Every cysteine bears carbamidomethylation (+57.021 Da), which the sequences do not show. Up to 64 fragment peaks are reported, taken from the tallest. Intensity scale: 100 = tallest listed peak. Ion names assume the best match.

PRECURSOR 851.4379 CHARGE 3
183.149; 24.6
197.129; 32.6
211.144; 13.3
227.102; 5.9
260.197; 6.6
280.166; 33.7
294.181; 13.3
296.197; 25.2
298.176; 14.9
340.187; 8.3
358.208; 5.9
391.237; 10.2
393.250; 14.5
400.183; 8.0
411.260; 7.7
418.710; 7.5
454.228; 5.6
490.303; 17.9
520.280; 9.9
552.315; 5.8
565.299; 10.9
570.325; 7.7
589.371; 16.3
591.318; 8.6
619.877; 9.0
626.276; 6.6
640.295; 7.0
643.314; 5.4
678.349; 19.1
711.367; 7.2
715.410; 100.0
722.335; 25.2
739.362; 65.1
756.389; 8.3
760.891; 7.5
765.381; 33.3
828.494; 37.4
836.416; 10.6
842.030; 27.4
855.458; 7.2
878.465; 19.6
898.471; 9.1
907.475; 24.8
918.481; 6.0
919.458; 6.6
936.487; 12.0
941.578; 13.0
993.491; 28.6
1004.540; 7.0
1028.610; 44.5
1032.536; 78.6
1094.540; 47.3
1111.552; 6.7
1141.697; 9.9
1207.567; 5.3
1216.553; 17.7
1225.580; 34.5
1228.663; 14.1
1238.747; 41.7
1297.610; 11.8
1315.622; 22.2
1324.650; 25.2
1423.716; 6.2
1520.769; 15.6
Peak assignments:
y2 +IK: 260.197
y3 +M: 391.237
y4 +E: 520.280
y5 +A: 591.318
y6 +S: 678.349
y7 +S: 765.381
y8 +L: 878.465
y9 +D: 993.491
y10 +T: 1094.540
y11 +M: 1225.580
y12 +V: 1324.650
y13 +V: 1423.716
y14 +P: 1520.769
y14++: 760.891
y17++ +PPV: 907.475
y21+++: 756.389
b4: 400.183
b6 +PE: 626.276
b7 +L: 739.362
b8 +P: 836.416
b10 +PV: 1032.536
b12 +PV: 1228.663
y11-H2O: 1207.567
y17-H2O++: 898.471
b7-NH3: 722.335
a7: 711.367
a10: 1004.540
int. LP-CO: 183.149
int. PV: 197.129
int. LP: 211.144
int. PE: 227.102
int. PPV: 294.181
int. VPV: 296.197
int. PEL: 340.187
int. PVPV: 393.250
int. NPEL: 454.228
int. PPVPV: 490.303
int. PPVPVV: 589.371
int. PVVMTD: 643.314
Best candidate: VGENPELPPVPVVMTDLSSAEMIK, confident
PTMs: none | Intensity explained: 60% | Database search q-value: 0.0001 | Species: Synechocystis sp.

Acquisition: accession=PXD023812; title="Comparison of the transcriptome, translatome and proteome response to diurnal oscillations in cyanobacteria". The sample was sourced from Synechocystis sp. PCC 6803 substr. GT-I. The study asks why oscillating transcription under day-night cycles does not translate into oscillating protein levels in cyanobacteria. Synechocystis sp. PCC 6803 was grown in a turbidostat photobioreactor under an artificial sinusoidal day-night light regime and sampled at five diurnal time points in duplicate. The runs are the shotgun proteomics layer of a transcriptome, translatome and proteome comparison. Cleaved with trypsin. MS2 spectra: HCD, acquired on Q Exactive HF.